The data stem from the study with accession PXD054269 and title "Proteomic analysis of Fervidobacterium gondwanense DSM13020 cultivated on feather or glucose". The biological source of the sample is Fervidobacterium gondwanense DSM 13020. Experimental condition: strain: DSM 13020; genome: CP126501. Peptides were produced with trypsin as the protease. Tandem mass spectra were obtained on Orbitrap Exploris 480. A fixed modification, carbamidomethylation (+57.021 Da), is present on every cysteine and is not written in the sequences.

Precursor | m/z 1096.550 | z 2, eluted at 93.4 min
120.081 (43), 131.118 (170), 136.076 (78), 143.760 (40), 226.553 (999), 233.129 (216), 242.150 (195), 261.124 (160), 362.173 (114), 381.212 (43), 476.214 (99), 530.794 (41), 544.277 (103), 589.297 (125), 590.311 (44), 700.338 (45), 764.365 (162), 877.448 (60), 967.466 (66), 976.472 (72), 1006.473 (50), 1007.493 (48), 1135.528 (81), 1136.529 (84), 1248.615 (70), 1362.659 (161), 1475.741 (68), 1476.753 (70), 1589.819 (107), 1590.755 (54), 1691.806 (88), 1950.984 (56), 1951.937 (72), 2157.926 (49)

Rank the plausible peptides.
LQPYTNLNLEEIGYYSFK
P(correct): 99%

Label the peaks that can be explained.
{"b2": 242.150, "y6": 764.365, "y11": 1362.659, "internal-PYTNL": 589.297, "internal-PYT": 362.173, "y4": 544.277, "internal-PYTN": 476.214, "y9 iso1": 1136.529, "y9": 1135.528, "immonium Y": 136.076, "y10": 1248.615, "y12 iso1": 1476.753, "y12": 1475.741, "y16-17^2": 967.466, "y7": 877.448, "y8": 1006.473, "b6-17": 700.338, "y3": 381.212, "immonium F": 120.081}

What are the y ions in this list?
y3, y4, y6, y7, y8, y9, y10, y11 and y12.

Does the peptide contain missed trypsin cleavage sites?
Count: 0.